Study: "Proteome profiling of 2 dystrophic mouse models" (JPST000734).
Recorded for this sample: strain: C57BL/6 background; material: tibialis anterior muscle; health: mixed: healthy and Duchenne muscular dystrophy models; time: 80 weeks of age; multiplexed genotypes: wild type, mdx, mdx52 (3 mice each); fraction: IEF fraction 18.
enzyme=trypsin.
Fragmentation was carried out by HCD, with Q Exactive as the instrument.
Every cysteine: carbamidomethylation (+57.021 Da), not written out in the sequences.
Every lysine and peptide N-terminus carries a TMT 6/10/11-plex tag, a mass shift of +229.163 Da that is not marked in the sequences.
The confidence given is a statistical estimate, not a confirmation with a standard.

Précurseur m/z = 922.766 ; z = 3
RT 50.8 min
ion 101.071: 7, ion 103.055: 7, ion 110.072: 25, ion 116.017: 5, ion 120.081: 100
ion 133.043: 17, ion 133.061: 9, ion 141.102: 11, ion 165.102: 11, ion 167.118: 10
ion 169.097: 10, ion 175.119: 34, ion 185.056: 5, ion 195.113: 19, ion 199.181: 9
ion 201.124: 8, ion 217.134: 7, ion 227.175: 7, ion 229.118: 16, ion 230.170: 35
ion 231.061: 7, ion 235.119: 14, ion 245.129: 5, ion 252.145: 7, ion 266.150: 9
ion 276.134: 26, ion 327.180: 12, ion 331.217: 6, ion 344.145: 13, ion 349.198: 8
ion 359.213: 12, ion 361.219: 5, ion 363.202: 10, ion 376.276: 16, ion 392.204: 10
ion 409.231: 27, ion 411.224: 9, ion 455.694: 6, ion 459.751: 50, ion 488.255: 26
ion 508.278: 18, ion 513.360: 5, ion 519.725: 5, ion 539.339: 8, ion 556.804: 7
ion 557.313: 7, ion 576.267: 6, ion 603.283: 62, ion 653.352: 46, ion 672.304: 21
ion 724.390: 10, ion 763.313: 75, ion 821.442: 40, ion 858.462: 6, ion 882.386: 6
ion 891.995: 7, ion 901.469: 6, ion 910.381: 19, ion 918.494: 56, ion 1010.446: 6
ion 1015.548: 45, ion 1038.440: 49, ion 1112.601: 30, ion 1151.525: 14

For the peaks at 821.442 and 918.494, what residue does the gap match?
The gap amounts to 97.052; the matching residue is proline (P) at residue mass 97.053.

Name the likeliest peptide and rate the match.
1. EEDCFQILDDCPPPPAPFPHR - confident, 99%

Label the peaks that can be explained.
  120.081 imm(F)
  763.313 b4
  603.283 b3
  918.494 y8
  459.751 y8^2+
  1038.440 b6
  653.352 y5
  1015.548 y9
  821.442 y7
  230.170 tag ion
  175.119 y1
  1112.601 y10
  409.231 y3
  276.134 internal FQ
  488.255 b2
  110.072 imm(H)
  910.381 b5
  195.113 internal PP
  508.278 y9^2+
  133.043 imm(C(cam))
  229.118 internal LD
  235.119 internal PH
  1151.525 b7
  344.145 internal LDD
  359.213 b1
  327.180 y5^2+
  141.102 internal PA-CO
  169.097 internal PA
  392.204 y3-NH3
  724.390 y6
  363.202 internal PPPA
  167.118 internal PP-CO
  199.181 internal IL-CO
  266.150 internal PPA
  411.224 y7^2+
  201.124 internal LD-CO
  217.134 internal PF-CO
  227.175 internal IL
  556.804 y10^2+
  101.071 imm(Q)
  231.061 internal DD
  1010.446 a6
  331.217 a1
  901.469 y8-NH3
  882.386 a5
  245.129 internal PF

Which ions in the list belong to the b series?
b1, b2, b3, b4, b5, b6 and b7.